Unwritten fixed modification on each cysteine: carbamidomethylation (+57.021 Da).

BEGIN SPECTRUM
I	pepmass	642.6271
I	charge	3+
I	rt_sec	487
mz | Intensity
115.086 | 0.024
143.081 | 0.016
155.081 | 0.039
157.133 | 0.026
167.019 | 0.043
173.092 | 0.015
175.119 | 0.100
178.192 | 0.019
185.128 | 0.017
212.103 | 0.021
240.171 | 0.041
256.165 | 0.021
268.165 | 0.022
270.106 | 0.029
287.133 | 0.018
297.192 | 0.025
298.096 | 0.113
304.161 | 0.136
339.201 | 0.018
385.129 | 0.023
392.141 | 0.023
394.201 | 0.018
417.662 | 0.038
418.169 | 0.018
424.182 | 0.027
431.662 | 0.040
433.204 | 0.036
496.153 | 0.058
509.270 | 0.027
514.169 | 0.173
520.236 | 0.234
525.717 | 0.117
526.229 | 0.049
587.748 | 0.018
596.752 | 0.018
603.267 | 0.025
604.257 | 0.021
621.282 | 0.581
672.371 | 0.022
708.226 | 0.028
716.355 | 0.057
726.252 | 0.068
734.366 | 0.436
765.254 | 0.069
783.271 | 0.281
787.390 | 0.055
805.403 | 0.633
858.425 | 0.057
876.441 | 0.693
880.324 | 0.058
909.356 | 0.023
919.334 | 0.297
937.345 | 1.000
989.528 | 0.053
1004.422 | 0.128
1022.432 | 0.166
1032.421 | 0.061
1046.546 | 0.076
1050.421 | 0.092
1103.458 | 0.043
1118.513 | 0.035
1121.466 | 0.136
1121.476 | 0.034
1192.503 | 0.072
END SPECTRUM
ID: CHSEPDGPGIAALTSEER (prob. 0.95)
Elemental formula: C78H124N24O31S
Theoretical neutral mass: 1924.8585 Da
Backbone bonds with an ion: 15 of 17
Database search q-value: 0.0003
Neutral mass: 1924.859 Da
Peak assignments:
| m/z | ion |
|---|---|
| 175.12 | y1 |
| 304.16 | y2 |
| 433.20 | y3 |
| 520.24 | y4 |
| 621.28 | y5 |
| 734.37 | y6 |
| 805.40 | y7 |
| 876.44 | y8 |
| 989.53 | y9 |
| 1046.55 | y10 |
| 298.10 | b2 |
| 385.13 | b3 |
| 514.17 | b4 |
| 726.25 | b6 |
| 783.27 | b7 |
| 392.14 | b7++ |
| 880.32 | b8 |
| 937.35 | b9 |
| 1050.42 | b10 |
| 525.72 | b10++ |
| 1121.47 | b11 |
| 1192.50 | b12 |
| 596.75 | b12++ |
| 287.13 | y2-NH3 |
| 603.27 | y5-H2O |
| 604.26 | y5-NH3 |
| 716.36 | y6-H2O |
| 787.39 | y7-H2O |
| 394.20 | y7-H2O++ |
| 858.43 | y8-H2O |
| 765.25 | b7-H2O |
| 431.66 | b8-H2O++ |
| 919.33 | b9-H2O |
| 1032.42 | b10-H2O |
| 1103.46 | b11-H2O |
| 587.75 | b12-H2O++ |
| 909.36 | a9 |
| 1022.43 | a10 |
| 115.09 | internal AA-CO |
| 143.08 | internal AA |
| 155.08 | internal GP |
| 157.13 | internal IA-CO |
| 185.13 | internal IA |
| 212.10 | internal GPG |
| 256.17 | internal IAA |
| 268.17 | internal PGI |
| 270.11 | internal PDG |
| 339.20 | internal PGIA |
| 424.18 | internal PDGPG |

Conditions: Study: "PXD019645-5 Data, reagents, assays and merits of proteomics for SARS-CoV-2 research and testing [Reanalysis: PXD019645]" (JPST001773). The proteins had been digested by trypsin. What were the spectra measured on? Orbitrap Fusion Lumos.